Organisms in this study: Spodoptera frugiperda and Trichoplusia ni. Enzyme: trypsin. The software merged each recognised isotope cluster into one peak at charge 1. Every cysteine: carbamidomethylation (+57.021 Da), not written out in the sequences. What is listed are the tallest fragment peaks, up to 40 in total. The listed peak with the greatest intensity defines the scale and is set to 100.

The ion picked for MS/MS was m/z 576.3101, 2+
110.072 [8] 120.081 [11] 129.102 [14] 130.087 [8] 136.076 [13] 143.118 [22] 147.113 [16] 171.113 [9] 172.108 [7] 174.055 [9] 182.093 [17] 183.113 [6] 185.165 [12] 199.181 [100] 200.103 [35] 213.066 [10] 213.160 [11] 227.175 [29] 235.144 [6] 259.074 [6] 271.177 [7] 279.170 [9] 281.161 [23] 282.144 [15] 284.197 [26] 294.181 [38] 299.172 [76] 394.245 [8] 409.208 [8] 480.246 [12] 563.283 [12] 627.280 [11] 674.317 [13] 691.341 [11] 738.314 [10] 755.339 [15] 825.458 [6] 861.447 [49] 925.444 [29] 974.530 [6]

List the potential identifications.
LLGIQM[Oxidation]ADFK
P(correct): 99%

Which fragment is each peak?
a2+ at 199.181 | int(GIQ) at 299.172 | y8-CH4SO+ at 861.447 | y2+ at 294.181 | y8+ at 925.444 | b2+ at 227.175 | b3+ at 284.197 | int(LG-CO) at 143.118 | y1+ at 147.113 | y6+ at 755.339 | y1-H2O+ at 129.102 | y5-CH4SO+ at 563.283 | y4+ at 480.246 | Imm-F at 120.081 | y6-CH4SO+ at 691.341 | y5+ at 627.280 | y6-NH3+ at 738.314 | int(LG) at 171.113 | y3+ at 409.208 | y1-NH3+ at 130.087 | y9-CH4SO+ at 974.530

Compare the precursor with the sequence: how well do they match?
That is an error of 0.0 ppm, since the calculated m/z is 576.3101.

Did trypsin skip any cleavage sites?
Zero.

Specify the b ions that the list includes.
b2 and b3.

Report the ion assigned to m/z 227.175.
m/z 227.175 = b2+; the first 2 residues (LL), charge 1+.